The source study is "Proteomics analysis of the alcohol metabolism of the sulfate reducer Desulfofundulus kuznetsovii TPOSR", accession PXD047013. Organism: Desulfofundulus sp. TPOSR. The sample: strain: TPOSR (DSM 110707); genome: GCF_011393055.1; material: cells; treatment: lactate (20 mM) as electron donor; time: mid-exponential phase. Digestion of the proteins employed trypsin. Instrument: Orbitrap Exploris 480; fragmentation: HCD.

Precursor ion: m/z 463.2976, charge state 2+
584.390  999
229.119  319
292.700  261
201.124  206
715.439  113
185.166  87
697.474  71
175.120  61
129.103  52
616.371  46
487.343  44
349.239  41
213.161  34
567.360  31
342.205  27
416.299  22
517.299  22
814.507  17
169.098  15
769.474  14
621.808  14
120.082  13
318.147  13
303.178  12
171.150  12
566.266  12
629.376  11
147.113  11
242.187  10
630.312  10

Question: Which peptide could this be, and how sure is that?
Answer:
- DLIPALKR | very high, 99%

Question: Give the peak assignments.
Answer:
584.39 → y5
229.12 → b2
292.70 → y5^2
201.12 → a2
697.47 → y6
175.12 → y1
487.34 → y4
349.24 → y6^2
567.36 → y5-NH3
342.21 → b3
416.30 → y3
169.10 → int. PA
242.19 → int. LK

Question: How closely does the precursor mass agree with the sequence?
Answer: Calc. m/z 463.2951, error +5.4 ppm.

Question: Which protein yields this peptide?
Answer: ATP phosphoribosyltransferase (hisG, A0A1M6IHE6, Desulfofundulus thermosubterraneus), residues 266 to 273.